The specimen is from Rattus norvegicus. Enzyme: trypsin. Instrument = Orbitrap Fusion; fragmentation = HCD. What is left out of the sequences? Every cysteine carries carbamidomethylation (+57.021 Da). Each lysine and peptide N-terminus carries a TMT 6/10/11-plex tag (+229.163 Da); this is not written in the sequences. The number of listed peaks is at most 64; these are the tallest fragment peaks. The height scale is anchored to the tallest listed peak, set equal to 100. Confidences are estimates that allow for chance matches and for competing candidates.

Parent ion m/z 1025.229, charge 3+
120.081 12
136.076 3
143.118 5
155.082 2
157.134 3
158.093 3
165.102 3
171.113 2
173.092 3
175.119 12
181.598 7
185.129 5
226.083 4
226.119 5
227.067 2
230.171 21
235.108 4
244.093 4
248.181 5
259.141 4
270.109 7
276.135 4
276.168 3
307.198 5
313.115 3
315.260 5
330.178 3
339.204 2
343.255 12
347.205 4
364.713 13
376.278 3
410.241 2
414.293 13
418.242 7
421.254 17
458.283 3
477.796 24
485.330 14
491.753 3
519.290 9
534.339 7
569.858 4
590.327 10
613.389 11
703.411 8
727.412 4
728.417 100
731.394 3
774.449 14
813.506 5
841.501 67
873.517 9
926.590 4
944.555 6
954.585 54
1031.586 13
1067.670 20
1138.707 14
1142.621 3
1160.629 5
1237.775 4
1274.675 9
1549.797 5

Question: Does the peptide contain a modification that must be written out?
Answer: No reportable modification.

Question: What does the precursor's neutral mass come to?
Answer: 3072.665 Da, which is the difference m/z − 1.00728 multiplied by 3.

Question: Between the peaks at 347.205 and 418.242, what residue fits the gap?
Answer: It works out to 71.037, which fits alanine (A) (residue mass 71.037).

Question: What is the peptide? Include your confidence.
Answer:
1) IAAQDLLLAVATDFQNESAVALATAATR, 99%

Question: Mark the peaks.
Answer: 120.081: immonium F, 143.118: int AV-CO, 155.082: int AT-H2O, 157.134: int LA-CO, 158.093: y1-NH3+, 165.102: y3-H2O++, 171.113: int AV, 173.092: int AT, 175.119: y1+, 185.129: int LA, 230.171: cleaved tag, 244.093: int QD, 259.141: y2-NH3+, 276.135: int FQ, 276.168: y2+, 315.260: a1+, 330.178: y3-NH3+, 343.255: b1+, 347.205: y3+, 414.293: b2+, 418.242: y4+, 485.330: b3+, 519.290: y5+, 590.327: y6+, 613.389: b4+, 703.411: y7+, 728.417: b5+, 774.449: y8+, 813.506: a6+, 841.501: b6+, 873.517: y9+, 926.590: a7+, 944.555: y10+, 954.585: b7+, 1031.586: y11+, 1067.670: b8+, 1138.707: b9+, 1142.621: y12-H2O+, 1160.629: y12+, 1237.775: b10+, 1274.675: y13+, 1549.797: y15+

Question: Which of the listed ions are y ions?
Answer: y1, y2, y3, y4, y5, y6, y7, y8, y9, y10, y11, y12, y13 and y15.